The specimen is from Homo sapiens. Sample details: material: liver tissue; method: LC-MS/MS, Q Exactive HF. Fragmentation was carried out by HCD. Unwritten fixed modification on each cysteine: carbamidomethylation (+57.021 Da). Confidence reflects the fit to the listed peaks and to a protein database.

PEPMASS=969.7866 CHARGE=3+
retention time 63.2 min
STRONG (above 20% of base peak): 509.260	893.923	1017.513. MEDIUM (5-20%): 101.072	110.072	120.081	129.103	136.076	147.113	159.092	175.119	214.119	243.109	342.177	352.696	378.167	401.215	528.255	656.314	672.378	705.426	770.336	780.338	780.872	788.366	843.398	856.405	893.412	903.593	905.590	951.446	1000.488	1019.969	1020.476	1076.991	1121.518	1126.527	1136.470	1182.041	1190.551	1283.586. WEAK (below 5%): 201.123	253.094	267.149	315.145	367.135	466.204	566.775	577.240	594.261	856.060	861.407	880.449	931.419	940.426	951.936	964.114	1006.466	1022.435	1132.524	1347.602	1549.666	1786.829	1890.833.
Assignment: VNQWQVNHDPELWEDPSEFRPER
Conf.: firm
Mods: none
Formula: C129H183N37O41
Calculated monoisotopic mass: 2906.3372 Da
Cleavages seen: 14 of 22
Protein match: Cytochrome P450 1A2 (CYP1A2, P05177)
Protein positions: 409-431
Precursor neutral mass: 2906.338 Da
Ion assignments: y1 175.119, y3 401.215, y5^2 352.696, y8 1017.513, y8^2 509.260, y9 1132.524, y9^2 566.775, y12^2 780.872, y14 1786.829, y14^2 893.923, y15^2 951.446, y16^2 1019.969, y17^2 1076.991, y18^2 1126.527, y19^2 1190.551, y20^2 1283.586, y20^3 856.060, b2 214.119, b3 342.177, b4 528.255, b5 656.314, b9 1121.518, b11 1347.602, b15 1890.833, y8-NH3 1000.488, y19-NH3^2 1182.041, precursor-NH3^3 964.114, int. NQ 243.109, int. HD 253.094, int. QW 315.145, int. NHD 367.135, int. VNHD 466.204, int. PELWED 770.336, immonium Q 101.072, immonium H 110.072, immonium F 120.081, immonium W 159.092, y16^2 13C 1020.476